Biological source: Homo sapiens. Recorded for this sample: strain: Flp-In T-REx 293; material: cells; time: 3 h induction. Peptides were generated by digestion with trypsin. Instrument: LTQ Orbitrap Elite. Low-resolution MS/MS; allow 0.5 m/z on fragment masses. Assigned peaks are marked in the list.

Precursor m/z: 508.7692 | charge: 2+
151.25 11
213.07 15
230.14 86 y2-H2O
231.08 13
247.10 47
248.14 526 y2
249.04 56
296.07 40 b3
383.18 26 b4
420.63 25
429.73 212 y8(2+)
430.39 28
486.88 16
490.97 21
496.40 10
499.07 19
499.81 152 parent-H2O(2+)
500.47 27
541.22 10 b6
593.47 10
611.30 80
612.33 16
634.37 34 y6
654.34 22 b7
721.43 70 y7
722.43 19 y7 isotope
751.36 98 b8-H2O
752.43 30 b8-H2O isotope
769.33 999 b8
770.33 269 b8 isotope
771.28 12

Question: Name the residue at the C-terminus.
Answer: K, that is, lysine.

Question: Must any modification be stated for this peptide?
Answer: Yes, this peptide carries a SILAC label on K10.

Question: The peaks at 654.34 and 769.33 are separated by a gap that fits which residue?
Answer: Taking the difference yields 114.99, in agreement with aspartate (D), residue mass 115.03.

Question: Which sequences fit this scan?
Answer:
1. TGHSGTLDPK(+4) (0.99)

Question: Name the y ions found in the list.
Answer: y2, y6, y7 and y8.

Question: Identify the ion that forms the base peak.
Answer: Peak m/z 769.33 -> b8: the first 8 residues (TGHSGTLD), charge 1+.